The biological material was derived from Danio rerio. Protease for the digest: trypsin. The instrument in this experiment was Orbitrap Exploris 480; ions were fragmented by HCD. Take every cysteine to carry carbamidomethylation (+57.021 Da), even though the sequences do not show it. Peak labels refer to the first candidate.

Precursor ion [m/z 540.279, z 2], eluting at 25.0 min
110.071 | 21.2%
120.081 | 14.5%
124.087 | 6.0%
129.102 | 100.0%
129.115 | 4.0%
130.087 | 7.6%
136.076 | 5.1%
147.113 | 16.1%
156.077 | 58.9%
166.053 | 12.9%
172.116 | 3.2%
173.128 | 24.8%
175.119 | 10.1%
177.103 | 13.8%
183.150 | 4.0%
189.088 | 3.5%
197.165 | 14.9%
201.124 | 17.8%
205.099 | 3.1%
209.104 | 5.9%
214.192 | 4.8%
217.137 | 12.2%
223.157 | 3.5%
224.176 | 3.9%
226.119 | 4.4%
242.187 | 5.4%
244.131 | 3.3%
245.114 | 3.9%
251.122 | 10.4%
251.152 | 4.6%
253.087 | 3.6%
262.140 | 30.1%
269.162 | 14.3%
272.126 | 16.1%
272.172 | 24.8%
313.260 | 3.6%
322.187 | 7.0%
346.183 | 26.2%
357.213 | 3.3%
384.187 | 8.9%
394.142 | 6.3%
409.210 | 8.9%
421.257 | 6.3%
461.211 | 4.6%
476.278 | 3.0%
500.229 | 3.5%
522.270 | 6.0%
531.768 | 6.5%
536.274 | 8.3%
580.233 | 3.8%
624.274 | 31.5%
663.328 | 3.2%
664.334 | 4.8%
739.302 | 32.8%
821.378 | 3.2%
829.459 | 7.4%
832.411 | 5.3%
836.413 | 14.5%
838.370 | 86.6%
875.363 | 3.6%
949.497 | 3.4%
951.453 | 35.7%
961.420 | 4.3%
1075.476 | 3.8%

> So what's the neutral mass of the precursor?
1078.543 Da, the result of (m/z minus 1.00728) times 2.

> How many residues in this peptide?
The peptide is 9 residues long.

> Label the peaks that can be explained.
175.119: y1+; 346.183: y3+; 461.211: y4+; 624.274: y5+; 739.302: y6+; 838.370: y7+; 951.453: y8+; 242.187: b2+; 224.176: b2-H2O+; 214.192: a2+; 313.260: a3+; 531.768: prec-NH3++; 129.115: imm R; 136.076: imm Y

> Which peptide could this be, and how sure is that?
KIVDYDGNR (prob. 0.99)

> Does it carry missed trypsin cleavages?
Count: 1. Location: after K1.

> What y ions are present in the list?
y1, y3, y4, y5, y6, y7 and y8.

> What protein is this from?
Protein disulfide-isomerase A2 isoform X1 (pdia2, A0AC58HIL2), residues 488 to 496.